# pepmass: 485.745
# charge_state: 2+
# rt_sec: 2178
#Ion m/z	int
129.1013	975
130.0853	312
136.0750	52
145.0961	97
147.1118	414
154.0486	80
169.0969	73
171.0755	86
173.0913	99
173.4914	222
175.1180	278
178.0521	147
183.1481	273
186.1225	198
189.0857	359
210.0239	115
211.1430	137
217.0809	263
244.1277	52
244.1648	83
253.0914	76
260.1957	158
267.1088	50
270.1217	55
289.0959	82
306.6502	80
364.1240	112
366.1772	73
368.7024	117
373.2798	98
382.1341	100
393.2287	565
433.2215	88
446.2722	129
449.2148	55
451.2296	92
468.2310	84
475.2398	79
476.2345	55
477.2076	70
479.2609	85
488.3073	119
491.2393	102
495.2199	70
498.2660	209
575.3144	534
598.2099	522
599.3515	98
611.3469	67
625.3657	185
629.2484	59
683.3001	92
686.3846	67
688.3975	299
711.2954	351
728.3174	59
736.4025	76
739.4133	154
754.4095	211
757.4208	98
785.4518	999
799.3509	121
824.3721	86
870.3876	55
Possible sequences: {"SEEHDILK": "99%"}
Monoisotopic mass: 969.4767 Da
Intensity explained: 43%
Bond coverage: 6 of 7
Assigned peaks:
y1-H2O 129.1013
y1-NH3 130.0853
y1 147.1118
a2 189.0857
b2 217.0809
y2 260.1957
int. EHD-H2O 364.1240
int. HDI 366.1772
y6-H2O^2 368.7024
y3 373.2798
int. EHD 382.1341
y7-H2O^2 433.2215
int. HDIL 479.2609
y4 488.3073
int. EHDI 495.2199
b5 598.2099
y5 625.3657
a6 683.3001
b6 711.2954
y6-H2O 736.4025
y6 754.4095
b7 824.3721

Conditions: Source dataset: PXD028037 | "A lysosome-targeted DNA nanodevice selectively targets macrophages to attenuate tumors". Sample origin: Mus musculus. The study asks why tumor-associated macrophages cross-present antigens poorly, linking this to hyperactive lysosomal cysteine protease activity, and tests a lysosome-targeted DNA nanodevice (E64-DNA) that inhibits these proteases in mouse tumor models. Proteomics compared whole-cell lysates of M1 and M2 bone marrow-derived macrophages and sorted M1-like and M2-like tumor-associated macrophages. Cells lysed in 4% sodium deoxycholate, reduced with DTT, alkylated with iodoacetamide, trypsin digested overnight, SDC removed by TFA precipitation, desalted on Oasis HLB µElution plate; LC-MS/MS on Orbitrap Fusion Lumos. Proteins were digested with trypsin. The peptide ions were fragmented by HCD; the mass spectrometer was Orbitrap Fusion Lumos.